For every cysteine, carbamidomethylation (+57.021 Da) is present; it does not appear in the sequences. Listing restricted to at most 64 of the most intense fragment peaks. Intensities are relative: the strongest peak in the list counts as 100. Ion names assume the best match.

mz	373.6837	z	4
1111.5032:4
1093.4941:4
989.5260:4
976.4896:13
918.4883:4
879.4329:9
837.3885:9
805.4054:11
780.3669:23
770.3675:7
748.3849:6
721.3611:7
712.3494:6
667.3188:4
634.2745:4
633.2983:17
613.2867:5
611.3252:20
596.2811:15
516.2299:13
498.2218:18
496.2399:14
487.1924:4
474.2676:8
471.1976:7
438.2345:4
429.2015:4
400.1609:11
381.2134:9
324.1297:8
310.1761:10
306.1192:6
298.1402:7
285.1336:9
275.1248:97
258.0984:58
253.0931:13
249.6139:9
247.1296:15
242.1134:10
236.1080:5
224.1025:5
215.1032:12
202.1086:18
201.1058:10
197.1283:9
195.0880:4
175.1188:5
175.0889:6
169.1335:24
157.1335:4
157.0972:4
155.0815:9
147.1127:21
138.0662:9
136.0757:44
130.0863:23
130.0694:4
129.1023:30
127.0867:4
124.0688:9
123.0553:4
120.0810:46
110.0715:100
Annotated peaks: 110.07 immonium H | 120.08 immonium F | 127.09 PG-CO internal | 129.10 y1-H2O | 130.09 y1-NH3 | 136.08 immonium Y | 138.07 b2++ | 147.11 y1 | 155.08 PG internal | 169.13 PV-CO internal | 197.13 PV internal | 215.10 b4++ | 224.10 PGS-H2O internal | 242.11 PGS internal | 247.13 a2 | 249.61 b5-H2O++ | 253.09 HD internal | 275.12 b2 | 285.13 FH internal | 298.14 b6-H2O++ | 310.18 y2 | 324.13 HDA internal | 381.21 y3 | 400.16 FHD internal | 429.20 b4 | 438.23 PGSPV internal | 471.20 FHDA internal | 487.19 HDAY internal | 496.24 y4 | 498.22 b5-H2O | 516.23 b5 | 596.28 PVFHD internal | 613.29 b6 | 633.30 y5 | 667.32 PVFHDA internal | 712.35 b7 | 780.37 y6 | 879.43 y7 | 976.49 y8 | 1093.49 b10-H2O | 1111.50 b10
Ranking:
1. HHPGSPVFHDAYK [0.99]
Mods: none
Explained intensity: 76%
Observed mass: 1490.706 Da
Order taken from the database: P3-G4

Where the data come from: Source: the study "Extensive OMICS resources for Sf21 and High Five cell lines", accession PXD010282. The study's record names Spodoptera frugiperda and Trichoplusia ni. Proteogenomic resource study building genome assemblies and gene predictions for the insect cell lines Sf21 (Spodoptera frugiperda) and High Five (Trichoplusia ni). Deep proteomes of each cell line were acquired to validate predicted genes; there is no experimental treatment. Sample conditions: strain: Sf21; material: cells; extract: tryptic peptides, high pH reversed-phase prefractionated; method: MaxQuant Andromeda peak list, HCD FTMS. Protein cleavage by trypsin. Where isotope peaks gave a fragment's charge, it was converted to its singly charged m/z.